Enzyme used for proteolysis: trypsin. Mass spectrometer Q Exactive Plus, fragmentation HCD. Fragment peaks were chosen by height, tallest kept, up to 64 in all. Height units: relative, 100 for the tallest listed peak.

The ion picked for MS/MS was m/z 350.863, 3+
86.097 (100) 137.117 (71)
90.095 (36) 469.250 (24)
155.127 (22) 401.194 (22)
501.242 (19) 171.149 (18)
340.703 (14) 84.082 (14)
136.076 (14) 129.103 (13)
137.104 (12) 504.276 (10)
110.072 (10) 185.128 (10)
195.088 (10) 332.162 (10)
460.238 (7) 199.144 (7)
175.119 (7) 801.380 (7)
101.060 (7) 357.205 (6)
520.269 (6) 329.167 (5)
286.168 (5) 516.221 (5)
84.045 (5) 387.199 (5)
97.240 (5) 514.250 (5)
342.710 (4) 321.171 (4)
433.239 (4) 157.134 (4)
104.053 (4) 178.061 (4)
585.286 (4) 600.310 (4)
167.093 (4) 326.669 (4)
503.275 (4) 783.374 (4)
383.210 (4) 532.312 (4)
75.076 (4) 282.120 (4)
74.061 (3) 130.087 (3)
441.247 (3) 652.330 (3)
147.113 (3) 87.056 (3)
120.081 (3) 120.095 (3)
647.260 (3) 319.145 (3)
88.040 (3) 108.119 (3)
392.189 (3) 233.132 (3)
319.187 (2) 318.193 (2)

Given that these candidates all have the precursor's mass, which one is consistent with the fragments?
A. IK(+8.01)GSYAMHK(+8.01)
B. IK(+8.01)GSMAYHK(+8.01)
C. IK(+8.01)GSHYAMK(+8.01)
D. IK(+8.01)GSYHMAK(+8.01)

C (IK(+8.01)GSHYAMK(+8.01)). Matching b and y ions: 5 for A, 5 for B, 9 for C and 6 for D.

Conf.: very strong
Identified fragments: 86.097 = immonium L/I, 104.053 = immonium M, 110.072 = immonium H, 136.076 = immonium Y, 137.117 = y1-H2O, 155.127 = y1, 282.120 = internal GSH, 286.168 = y2, 329.167 = y5²⁺, 357.205 = y3, 383.210 = b7²⁺, 392.189 = y7-H2O²⁺, 401.194 = y7²⁺, 469.250 = y8²⁺, 520.269 = y4, 783.374 = y7-H2O, 801.380 = y7